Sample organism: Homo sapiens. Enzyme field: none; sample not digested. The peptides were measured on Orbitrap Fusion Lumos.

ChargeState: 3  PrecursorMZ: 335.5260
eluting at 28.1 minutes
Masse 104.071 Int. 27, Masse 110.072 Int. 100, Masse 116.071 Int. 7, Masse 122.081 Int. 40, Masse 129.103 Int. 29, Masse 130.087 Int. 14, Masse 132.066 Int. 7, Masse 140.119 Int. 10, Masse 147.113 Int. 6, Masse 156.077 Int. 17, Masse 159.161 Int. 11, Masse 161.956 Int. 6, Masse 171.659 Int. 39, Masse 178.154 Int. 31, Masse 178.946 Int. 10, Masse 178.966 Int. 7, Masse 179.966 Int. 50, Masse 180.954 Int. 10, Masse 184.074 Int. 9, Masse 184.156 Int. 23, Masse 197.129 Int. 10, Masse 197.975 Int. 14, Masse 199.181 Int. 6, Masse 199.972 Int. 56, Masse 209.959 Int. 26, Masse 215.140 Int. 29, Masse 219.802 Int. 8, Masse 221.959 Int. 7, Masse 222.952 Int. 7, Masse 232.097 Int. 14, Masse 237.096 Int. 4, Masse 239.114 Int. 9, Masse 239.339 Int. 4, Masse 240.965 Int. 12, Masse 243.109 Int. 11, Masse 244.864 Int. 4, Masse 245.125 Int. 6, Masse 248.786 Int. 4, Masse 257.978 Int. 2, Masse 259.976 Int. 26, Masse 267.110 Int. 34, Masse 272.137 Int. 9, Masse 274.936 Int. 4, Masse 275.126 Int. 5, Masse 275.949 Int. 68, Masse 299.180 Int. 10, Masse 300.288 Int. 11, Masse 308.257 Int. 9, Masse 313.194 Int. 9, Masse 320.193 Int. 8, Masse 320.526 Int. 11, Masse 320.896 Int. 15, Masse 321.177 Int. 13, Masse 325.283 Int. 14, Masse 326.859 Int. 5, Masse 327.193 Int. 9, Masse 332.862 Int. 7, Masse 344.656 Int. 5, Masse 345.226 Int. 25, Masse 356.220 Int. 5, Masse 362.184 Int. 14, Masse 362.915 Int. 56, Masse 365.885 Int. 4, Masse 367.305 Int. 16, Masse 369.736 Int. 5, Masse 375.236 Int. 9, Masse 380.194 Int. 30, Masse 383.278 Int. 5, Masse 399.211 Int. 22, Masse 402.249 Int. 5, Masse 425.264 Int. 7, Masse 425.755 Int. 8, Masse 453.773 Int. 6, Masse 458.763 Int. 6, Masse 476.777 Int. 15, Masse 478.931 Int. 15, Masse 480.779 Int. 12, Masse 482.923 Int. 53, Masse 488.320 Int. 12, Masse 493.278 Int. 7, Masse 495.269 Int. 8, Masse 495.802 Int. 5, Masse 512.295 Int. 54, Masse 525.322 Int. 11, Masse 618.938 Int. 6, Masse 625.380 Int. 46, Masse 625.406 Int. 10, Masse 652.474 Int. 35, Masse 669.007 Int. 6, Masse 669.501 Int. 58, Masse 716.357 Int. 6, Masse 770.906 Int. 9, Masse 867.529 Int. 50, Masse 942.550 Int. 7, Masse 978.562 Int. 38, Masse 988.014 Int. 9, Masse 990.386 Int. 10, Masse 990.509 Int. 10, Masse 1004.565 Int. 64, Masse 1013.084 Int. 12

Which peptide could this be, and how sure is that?
HEIIIRSH - almost certain, 99%

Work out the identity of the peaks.
156.077 [y1 +H]; 243.109 [y2 +S]; 399.211 [y3 +R]; 512.295 [y4 +I]; 625.380 [y5 +I]; 313.194 [y5++]; 369.736 [y6++ +I]; 267.110 [b2 +HE]; 380.194 [b3 +I]; 493.278 [b4 +I]; 495.269 [y4-NH3]; 362.184 [b3-H2O]; 239.114 [a2]; 1004.565 [parent]; 356.220 [EII internal]; 383.278 [IIR internal]; 110.072 [Imm-H]

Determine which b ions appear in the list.
b2, b3 and b4.

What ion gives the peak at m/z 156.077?
Ion y1 is the peak at m/z 156.077: the last residue (H), charge 1+.